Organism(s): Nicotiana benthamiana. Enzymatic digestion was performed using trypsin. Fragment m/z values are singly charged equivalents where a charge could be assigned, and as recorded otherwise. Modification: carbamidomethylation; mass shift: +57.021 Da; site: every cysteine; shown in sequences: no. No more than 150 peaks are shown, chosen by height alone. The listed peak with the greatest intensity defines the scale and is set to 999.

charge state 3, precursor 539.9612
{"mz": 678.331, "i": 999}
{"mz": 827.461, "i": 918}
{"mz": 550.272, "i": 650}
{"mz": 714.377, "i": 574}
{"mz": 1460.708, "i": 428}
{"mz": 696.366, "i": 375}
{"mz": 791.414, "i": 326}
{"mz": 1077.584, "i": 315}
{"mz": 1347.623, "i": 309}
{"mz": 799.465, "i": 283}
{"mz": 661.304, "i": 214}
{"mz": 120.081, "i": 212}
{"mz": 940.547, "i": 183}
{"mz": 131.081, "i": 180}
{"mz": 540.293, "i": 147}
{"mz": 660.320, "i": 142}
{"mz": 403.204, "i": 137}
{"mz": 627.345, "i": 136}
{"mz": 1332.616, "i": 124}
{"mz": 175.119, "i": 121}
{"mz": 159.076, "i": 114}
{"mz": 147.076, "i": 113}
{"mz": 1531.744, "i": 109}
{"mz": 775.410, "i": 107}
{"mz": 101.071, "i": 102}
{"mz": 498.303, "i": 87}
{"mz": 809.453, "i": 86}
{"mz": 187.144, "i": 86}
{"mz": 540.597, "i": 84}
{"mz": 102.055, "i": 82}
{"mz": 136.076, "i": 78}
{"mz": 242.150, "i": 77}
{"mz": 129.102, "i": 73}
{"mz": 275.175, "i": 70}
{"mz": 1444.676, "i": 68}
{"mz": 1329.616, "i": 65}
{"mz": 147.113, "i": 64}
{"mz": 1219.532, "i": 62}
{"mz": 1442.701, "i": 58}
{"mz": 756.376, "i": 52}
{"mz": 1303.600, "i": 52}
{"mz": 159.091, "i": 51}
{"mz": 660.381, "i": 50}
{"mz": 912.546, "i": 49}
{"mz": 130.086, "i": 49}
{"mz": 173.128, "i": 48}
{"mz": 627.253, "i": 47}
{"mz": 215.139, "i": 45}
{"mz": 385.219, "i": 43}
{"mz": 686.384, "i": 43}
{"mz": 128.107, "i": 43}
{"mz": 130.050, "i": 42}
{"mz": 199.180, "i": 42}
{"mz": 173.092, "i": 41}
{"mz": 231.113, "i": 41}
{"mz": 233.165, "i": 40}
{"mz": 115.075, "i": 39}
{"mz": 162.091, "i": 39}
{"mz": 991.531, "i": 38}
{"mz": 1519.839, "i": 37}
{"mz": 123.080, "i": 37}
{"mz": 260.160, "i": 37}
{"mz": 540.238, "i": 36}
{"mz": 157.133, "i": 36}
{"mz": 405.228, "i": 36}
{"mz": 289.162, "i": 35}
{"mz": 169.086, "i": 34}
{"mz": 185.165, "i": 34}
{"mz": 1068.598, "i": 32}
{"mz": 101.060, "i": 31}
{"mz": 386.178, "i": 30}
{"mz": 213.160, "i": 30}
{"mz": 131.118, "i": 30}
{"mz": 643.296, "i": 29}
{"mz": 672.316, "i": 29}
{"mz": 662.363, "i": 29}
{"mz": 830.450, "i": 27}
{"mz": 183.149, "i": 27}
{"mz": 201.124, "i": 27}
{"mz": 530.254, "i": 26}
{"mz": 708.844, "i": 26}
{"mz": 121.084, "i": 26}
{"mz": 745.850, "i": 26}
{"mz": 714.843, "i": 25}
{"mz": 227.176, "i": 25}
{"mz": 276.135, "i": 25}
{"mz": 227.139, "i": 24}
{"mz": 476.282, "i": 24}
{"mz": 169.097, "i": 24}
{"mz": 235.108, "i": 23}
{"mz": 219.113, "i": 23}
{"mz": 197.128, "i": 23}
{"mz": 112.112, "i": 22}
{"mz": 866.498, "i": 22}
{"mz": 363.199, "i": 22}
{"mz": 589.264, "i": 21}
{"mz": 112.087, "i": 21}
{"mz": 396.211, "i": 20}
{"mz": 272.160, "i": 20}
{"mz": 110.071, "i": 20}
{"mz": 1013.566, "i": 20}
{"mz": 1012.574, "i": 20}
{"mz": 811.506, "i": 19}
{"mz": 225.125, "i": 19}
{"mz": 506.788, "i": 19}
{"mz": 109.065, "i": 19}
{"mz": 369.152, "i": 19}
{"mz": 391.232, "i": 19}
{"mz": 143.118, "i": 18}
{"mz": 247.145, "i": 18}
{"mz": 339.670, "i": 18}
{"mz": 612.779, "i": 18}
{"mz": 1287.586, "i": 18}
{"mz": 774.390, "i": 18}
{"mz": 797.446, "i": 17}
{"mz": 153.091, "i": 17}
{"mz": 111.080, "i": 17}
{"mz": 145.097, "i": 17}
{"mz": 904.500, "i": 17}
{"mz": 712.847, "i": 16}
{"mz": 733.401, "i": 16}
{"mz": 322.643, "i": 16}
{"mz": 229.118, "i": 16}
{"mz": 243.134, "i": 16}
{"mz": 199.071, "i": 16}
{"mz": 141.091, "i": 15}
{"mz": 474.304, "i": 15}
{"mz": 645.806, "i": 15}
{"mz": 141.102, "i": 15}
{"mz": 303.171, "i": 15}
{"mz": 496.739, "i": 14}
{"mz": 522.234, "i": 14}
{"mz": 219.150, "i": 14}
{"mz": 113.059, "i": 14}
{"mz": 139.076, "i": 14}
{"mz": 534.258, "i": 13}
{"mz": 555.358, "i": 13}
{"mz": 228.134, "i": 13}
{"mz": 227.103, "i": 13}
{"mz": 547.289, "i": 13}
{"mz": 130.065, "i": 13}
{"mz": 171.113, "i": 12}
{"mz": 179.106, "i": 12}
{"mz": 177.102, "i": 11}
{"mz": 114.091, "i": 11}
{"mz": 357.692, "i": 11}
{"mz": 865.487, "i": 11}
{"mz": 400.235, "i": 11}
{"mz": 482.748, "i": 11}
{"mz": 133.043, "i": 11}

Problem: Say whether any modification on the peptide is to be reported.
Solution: No, none to report.

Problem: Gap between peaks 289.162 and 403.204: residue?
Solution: With a residue mass of 114.043, asparagine (N) matches the gap of 114.042.

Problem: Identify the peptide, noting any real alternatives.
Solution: {"RLDLESLIQFNNR": "99%"}

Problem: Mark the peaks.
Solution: imm Q = 101.071 | imm E = 102.055 | imm R-NH3 = 112.087 | imm F = 120.081 | imm F 13C = 121.084 | SL-CO internal = 173.128 | y1 = 175.119 | LI-CO internal = 199.180 | SL internal = 201.124 | LE-CO internal = 215.139 | LE-H2O internal = 225.125 | LI internal = 227.176 | LD internal = 229.118 | IQ internal = 242.150 | LE internal = 243.134 | QF internal = 276.135 | y2 = 289.162 | y5++ = 339.670 | b6++ = 357.692 | b3 = 385.219 | y3-NH3 = 386.178 | y6++ = 396.211 | y3 = 403.204 | b7-H2O++ = 405.228 | b4 = 498.303 | y4 = 550.272 | b5 = 627.345 | y5-NH3 = 661.304 | y5 = 678.331 | a6 = 686.384 | b6-H2O = 696.366 | b6 = 714.377 | y6-NH3 = 774.390 | y6 = 791.414 | a7 = 799.465 | b7-H2O = 809.453 | b7 = 827.461 | y7 = 904.500 | a8 = 912.546 | b8 = 940.547 | y8 = 991.531 | b9 = 1068.598

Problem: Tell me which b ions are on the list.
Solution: b3, b4, b5, b6, b7, b8 and b9.